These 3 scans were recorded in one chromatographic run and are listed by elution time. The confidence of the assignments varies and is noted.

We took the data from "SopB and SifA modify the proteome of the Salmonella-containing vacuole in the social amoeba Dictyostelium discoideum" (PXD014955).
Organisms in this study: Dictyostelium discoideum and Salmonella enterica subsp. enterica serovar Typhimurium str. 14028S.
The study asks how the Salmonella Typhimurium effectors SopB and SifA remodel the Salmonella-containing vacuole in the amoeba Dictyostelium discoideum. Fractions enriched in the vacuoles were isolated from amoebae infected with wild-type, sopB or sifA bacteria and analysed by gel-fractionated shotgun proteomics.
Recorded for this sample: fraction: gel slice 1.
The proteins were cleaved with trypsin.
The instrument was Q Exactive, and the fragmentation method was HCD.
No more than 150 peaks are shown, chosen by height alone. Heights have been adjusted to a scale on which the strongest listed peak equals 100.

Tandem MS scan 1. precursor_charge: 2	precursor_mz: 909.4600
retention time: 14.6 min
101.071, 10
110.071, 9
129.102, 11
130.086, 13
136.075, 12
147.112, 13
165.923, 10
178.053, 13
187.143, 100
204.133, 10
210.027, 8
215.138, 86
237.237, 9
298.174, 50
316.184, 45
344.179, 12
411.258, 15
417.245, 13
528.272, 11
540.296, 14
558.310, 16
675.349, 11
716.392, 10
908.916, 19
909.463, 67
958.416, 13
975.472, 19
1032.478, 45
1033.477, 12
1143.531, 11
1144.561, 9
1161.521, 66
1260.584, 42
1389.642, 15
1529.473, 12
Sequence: TITLEVEGSD(+57.02)NIENVK, probability 40%; else TITLEVEGSDNIE(+57.02)NVK, probability 10%; else something unlisted, probability 50%
Measured neutral mass: 1816.905 Da
Marked peaks for the first candidate: y1 at 147.112; y6 at 716.392; y8 at 975.472; y9 at 1032.478; y10 at 1161.521; y11 at 1260.584; y12 at 1389.642; b2 at 215.138; b3 at 316.184; b5 at 558.310; y1-H2O at 129.102; y1-NH3 at 130.086; y10-H2O at 1143.531; b3-H2O at 298.174; b4-H2O at 411.258; b5-H2O at 540.296; a2 at 187.143; int TLE at 344.179; y9 13C at 1033.477

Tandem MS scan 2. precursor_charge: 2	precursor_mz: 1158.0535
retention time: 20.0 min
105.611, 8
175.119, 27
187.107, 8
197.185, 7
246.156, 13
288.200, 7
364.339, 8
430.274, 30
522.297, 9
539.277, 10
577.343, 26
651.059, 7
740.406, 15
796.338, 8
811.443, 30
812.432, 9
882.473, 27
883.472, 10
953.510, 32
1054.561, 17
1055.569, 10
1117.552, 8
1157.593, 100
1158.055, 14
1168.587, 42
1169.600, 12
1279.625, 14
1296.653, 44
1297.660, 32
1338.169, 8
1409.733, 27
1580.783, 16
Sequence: SVSTDDEGNLQNTAAAYFALAR as its M+1 isotope, probability 99%
Bonds covered: 14 of 21
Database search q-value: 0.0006
Measured neutral mass: 2314.092 Da (M+1 peak)
Marked peaks: y1 at 175.119; y2 at 246.156; y4 at 430.274; y5 at 577.343; y6 at 740.406; y7 at 811.443; y8 at 882.473; y9 at 953.510; y10 at 1054.561; y11 at 1168.587; y12 at 1296.653; y13 at 1409.733; y15 at 1580.783; b2 at 187.107; y12-NH3 at 1279.625; y8 13C at 883.472; y10 13C at 1055.569; y11 13C at 1169.600; y12 13C at 1297.660

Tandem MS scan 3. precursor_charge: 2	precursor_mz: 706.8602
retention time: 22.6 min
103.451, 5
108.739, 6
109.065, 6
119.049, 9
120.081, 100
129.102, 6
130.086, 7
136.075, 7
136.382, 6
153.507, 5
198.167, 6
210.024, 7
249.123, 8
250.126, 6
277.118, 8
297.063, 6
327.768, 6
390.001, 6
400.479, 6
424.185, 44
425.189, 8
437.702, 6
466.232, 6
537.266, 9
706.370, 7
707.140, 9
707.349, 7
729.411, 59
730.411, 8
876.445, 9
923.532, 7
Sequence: (+27.99)-TFFLM(+15.99)PGESLVK, probability 40%; else something unlisted, probability 60%
Measured neutral mass: 1411.706 Da
Marked peaks: y7 at 729.411; y8 at 876.445; b2 at 277.118; b3 at 424.185; b4 at 537.266; y1-H2O at 129.102; y1-NH3 at 130.086; a2 at 249.123; imm. F at 120.081; b3 13C at 425.189; y7 13C at 730.411